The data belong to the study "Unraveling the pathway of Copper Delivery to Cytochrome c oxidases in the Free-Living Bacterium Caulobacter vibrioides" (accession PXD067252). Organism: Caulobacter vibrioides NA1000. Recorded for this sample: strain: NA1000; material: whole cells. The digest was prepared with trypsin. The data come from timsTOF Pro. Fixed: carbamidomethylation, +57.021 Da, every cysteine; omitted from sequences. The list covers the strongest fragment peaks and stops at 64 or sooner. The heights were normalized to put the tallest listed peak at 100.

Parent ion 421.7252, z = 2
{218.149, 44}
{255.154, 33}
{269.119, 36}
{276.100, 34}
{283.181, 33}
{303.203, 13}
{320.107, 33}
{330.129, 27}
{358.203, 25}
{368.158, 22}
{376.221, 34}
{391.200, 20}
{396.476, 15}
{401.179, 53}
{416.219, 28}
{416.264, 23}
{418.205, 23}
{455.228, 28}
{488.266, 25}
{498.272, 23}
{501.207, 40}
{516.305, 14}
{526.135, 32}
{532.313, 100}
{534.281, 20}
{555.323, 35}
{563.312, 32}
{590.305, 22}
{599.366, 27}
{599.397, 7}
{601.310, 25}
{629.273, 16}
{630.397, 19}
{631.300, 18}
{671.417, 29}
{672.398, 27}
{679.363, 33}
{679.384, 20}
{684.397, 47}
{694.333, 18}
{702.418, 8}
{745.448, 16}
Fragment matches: 218.149 (y2+ +AK), 376.221 (y4+ +SA), 532.313 (y6+ +GV), 679.384 (y7+ +F), 368.158 (b3+ +YFG), 358.203 (y4-H2O+), 391.200 (internal FGVS)
Peptide: YFGVSAAK
How sure: confident
PTMs: none
Monoisotopic mass: 841.4334 Da
Stretches of unproven order: S5-A6, A7-K8